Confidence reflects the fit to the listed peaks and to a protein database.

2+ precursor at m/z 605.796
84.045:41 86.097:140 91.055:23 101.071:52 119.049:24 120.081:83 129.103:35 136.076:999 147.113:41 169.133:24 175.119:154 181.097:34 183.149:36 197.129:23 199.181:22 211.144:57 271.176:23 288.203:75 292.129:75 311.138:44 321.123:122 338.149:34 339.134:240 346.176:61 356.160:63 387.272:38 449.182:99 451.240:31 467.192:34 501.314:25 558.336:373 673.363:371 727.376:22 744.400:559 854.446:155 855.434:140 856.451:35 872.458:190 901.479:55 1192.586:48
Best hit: (fo)-FYQADGNVLR (75%)
Neutral mass: 1209.577 Da
Assignments:
mz,ion
136.076,Y immonium
744.400,y_7
558.336,y_5
673.363,y_6
339.134,b_2
872.458,y_8
854.446,y_8-H2O
175.119,y_1
86.097,L/I immonium
855.434,y_8-NH3
321.123,b_2-H2O
449.182,b_3-H2O
120.081,F immonium
292.129,internal YQ
288.203,y_2
101.071,Q immonium
311.138,a_2
84.045,Q-NH3 immonium
387.272,y_3
467.192,b_3
501.314,y_4
271.176,y_2-NH3
727.376,y_7-NH3

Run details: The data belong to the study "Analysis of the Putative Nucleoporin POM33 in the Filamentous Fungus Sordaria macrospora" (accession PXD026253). The sample was prepared from Sordaria macrospora. Sample details: material: mycelium; medium: biomalt maize medium (BMM), liquid; time: 3 days growth; extract: anti-TagRFP-T pulldown, in-gel tryptic digest. Proteins were subjected to digestion with trypsin. Source instrument: Q Exactive HF. These are deconvoluted peaks, so an ion of higher charge, the precursor included, can appear at its 1+ m/z.